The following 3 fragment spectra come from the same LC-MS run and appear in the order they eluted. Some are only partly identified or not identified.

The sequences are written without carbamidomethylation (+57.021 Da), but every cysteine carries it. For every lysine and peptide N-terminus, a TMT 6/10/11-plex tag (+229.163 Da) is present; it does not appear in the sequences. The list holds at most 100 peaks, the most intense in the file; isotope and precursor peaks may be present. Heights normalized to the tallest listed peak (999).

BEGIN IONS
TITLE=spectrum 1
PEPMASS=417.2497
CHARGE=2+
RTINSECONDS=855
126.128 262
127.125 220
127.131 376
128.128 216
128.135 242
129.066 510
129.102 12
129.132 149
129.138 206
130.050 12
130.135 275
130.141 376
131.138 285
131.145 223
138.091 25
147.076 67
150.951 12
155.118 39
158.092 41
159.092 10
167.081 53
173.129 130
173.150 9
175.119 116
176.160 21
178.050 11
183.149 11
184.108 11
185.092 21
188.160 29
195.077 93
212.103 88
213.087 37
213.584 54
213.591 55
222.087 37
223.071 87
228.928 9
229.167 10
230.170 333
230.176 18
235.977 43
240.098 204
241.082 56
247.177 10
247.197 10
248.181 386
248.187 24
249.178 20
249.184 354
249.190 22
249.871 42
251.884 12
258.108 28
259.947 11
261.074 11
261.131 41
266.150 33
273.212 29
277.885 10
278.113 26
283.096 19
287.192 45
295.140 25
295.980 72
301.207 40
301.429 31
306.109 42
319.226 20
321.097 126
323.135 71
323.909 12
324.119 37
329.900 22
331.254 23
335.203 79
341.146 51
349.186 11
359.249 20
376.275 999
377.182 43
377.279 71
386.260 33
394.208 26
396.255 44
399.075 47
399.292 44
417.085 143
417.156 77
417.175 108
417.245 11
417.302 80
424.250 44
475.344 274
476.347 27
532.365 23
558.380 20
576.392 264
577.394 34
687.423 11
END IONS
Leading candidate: no peptide assigned

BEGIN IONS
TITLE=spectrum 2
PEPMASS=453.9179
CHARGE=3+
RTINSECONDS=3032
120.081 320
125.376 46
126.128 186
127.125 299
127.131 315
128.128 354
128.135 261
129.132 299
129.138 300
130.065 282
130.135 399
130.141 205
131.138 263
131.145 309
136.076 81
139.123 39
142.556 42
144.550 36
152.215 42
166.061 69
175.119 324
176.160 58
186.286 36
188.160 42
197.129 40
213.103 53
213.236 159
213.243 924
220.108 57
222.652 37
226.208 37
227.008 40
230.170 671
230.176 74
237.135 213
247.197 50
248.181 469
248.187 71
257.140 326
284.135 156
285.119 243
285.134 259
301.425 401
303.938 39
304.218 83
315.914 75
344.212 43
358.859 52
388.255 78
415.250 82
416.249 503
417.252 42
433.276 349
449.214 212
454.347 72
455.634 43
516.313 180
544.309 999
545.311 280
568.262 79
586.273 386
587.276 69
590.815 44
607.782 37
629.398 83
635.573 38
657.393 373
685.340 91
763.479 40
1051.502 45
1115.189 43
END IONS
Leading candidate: unassigned

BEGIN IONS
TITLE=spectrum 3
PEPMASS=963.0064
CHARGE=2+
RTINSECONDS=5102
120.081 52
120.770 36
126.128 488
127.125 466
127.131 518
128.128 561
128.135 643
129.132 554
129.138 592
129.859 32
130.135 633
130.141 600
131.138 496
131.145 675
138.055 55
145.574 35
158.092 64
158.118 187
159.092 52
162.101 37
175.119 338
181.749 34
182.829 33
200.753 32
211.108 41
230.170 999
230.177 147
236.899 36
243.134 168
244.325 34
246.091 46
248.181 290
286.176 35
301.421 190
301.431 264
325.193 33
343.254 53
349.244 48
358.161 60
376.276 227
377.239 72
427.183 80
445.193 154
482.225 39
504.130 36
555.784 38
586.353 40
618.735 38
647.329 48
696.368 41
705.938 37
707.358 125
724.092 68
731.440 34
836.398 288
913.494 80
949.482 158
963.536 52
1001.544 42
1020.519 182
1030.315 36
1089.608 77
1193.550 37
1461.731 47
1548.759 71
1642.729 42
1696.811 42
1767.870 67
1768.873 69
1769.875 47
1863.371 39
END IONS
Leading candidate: no confident match

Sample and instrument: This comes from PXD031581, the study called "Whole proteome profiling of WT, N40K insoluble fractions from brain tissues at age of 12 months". The sample originates from Mus musculus. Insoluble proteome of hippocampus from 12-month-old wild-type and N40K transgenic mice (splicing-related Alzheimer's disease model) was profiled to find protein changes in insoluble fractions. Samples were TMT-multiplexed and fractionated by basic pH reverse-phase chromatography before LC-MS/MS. Hippocampus extracted with RIPA; insoluble pellet in 8 M urea/2% SDS, in-gel digestion, TMT labeling, basic pH RP-HPLC into 80 fractions, 2.5 h C18 nanoLC gradient, Q Exactive HF data-dependent MS/MS. Sample conditions: run type: fraction series; material: hippocampus; time: 12 months of age; extract: RIPA-insoluble fraction (8 M urea, 2% SDS); tmt mix: wild type and N40K transgenic; fraction: 33. Digestion: trypsin. Instrument: Q Exactive HF (fragmentation by HCD).